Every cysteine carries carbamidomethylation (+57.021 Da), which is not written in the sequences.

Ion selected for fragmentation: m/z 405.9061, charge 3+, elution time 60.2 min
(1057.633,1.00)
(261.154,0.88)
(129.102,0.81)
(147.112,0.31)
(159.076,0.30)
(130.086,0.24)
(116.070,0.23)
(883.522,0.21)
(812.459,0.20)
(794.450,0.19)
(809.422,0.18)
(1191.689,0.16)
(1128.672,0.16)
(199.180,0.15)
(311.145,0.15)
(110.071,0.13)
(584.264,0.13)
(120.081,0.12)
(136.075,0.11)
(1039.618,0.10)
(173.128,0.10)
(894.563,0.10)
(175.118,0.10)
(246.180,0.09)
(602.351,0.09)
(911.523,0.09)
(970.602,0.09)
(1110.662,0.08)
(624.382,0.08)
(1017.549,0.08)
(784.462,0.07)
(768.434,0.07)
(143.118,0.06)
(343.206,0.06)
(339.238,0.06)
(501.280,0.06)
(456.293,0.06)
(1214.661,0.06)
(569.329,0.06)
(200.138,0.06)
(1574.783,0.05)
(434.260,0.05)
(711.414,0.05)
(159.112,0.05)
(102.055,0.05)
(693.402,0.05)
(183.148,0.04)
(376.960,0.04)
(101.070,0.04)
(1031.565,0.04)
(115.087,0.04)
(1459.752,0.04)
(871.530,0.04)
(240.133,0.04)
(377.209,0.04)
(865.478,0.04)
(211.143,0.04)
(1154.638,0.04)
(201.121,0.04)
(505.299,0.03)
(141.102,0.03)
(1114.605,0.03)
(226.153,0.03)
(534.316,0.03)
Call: SASVRLPASTVK
Match confidence: 0.99
Modified residues: none
Elemental formula: C52H94N16O17
Backbone bonds with an ion: 10 of 11
Fragment annotation:
147.112 → y1
246.180 → y2
434.260 → y4
505.299 → y5
602.351 → y6
871.530 → y8
970.602 → y9
1057.633 → y10
1128.672 → y11
159.076 → b2
501.280 → b5
711.414 → b7
129.102 → y1-H2O
130.086 → y1-NH3
1039.618 → y10-H2O
1110.662 → y11-H2O
693.402 → b7-H2O
343.206 → int(SVR)
456.293 → int(SVRL)

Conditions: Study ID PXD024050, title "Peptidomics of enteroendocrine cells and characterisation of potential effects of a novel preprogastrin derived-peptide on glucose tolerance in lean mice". Derived from Mus musculus. No enzymatic digestion preceded the measurement of these peptides. Instrument: Q Exactive.